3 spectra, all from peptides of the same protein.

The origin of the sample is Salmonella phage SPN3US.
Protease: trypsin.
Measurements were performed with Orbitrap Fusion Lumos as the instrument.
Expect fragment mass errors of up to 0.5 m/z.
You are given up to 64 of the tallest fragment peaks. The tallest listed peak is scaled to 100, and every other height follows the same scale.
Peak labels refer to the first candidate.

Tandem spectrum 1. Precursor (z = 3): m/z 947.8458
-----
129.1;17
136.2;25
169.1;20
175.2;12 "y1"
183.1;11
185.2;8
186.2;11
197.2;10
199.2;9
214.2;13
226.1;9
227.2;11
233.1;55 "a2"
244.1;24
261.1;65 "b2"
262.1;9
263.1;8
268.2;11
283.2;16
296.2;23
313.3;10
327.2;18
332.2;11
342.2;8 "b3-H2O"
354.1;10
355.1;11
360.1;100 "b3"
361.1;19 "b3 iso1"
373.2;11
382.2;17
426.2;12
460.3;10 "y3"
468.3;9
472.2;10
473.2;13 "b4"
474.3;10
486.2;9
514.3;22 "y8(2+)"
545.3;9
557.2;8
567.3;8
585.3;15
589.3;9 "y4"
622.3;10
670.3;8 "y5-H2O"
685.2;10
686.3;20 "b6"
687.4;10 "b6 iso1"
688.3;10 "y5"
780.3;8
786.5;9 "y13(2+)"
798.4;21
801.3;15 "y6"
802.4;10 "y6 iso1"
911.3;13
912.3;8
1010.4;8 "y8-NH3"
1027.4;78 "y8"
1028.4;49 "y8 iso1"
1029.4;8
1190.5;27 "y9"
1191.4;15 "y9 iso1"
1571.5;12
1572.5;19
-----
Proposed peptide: M(+15.99)LVINVVEDKIPANVYPELVEWVR
Estimated confidence: 0.99

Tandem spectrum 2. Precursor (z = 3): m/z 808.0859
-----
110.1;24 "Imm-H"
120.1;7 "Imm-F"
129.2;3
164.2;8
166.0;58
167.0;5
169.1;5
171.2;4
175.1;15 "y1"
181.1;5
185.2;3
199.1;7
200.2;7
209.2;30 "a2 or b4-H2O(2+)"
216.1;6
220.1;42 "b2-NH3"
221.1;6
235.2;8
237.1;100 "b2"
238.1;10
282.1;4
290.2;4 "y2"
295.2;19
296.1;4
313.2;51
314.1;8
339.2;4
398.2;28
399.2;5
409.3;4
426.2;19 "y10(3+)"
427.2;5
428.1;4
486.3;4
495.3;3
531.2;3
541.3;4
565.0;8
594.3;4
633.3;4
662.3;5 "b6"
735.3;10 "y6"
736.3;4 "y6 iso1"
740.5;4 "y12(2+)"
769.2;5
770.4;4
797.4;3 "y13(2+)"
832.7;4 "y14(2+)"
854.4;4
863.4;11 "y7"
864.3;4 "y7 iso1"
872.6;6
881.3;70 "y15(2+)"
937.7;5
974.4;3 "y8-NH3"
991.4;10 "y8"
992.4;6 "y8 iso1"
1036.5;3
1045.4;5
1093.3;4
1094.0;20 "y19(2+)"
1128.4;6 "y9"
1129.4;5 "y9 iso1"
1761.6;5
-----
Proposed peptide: VHPTNIPALGFFHQQGFQIDR
Estimated confidence: 0.99

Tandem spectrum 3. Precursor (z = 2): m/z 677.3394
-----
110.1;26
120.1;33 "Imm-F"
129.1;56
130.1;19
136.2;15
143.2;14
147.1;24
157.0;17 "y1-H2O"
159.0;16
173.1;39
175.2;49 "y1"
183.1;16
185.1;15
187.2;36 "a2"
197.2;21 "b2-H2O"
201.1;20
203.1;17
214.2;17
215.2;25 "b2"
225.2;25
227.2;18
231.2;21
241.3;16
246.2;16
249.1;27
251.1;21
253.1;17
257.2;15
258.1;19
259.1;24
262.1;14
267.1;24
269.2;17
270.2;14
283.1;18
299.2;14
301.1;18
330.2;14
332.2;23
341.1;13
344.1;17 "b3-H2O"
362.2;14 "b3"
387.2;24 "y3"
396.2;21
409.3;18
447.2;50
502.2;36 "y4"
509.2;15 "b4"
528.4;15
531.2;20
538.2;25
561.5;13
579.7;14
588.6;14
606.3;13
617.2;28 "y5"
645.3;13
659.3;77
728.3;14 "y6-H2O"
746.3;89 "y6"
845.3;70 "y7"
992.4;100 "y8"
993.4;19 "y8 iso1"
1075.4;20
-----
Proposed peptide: LTM(+15.99)FVEDDIVR
Estimated confidence: 0.99

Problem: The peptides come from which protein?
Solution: Putative acetyltransferase (SPN3US_0088, G5DEI1).

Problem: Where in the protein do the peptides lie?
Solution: MLVINVVEDKIPANVYPELVEWVR (1-24), LTMFVEDDIVR (36-46), VHPTNIPALGFFHQQGFQIDR (91-111).

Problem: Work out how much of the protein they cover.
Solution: The protein has 160 residues and they cover 56 of them (35%).